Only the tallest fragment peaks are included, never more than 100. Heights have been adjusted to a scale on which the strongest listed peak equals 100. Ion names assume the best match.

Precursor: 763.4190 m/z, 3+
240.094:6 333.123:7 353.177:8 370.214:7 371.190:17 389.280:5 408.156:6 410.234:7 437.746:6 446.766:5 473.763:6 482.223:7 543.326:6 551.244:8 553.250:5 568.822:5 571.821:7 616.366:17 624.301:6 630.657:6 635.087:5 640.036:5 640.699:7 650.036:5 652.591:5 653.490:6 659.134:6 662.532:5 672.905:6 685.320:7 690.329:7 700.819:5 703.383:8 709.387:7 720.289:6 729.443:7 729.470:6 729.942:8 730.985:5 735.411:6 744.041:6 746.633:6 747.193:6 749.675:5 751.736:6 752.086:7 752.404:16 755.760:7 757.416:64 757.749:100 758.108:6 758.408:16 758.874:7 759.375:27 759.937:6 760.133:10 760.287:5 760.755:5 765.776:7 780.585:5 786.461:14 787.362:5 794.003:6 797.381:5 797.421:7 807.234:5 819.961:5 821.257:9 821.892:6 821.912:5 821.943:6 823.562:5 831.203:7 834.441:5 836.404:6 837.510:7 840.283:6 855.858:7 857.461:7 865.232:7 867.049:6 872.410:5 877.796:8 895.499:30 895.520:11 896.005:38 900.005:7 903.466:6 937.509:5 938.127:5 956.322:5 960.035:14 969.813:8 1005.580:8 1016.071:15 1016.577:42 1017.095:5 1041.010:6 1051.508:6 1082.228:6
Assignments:
* 624.301 = y5
* 616.366 = y10^2
* 672.905 = y11^2 +I
* 729.443 = y12^2 +I
* 786.461 = y13^2 +N
* 895.499 = y15^2 +SM
* 1016.071 = y17^2 +LQ
* 371.190 = b3 +QEL
* 240.094 = b2-H2O
* 353.177 = b3-H2O
* 482.223 = b4-NH3
* 703.383 = b12-H2O^2
* 1005.580 = b17-NH3^2
* 757.416 = parent-H2O^3
* 757.749 = parent-NH3^3
* 333.123 = internal SMN
* 729.942 = y12^2 M+1
* 896.005 = y15^2 M+1
Assignment: QELQSMNIIPRLKLAKYNE - good, 90%
Mods: none | Molecular formula: C101H170N28O30S | Backbone bonds with an ion: 8 of 18 | From protein: DNA-directed RNA polymerase III subunit RPC2 (Polr3b, P59470) | Position in protein: 1115-1133 | Species: Mus musculus

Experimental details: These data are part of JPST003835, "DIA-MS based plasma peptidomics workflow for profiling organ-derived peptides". The analysed material came from Mus musculus. There was no protease digestion in this experiment. Run on timsTOF HT.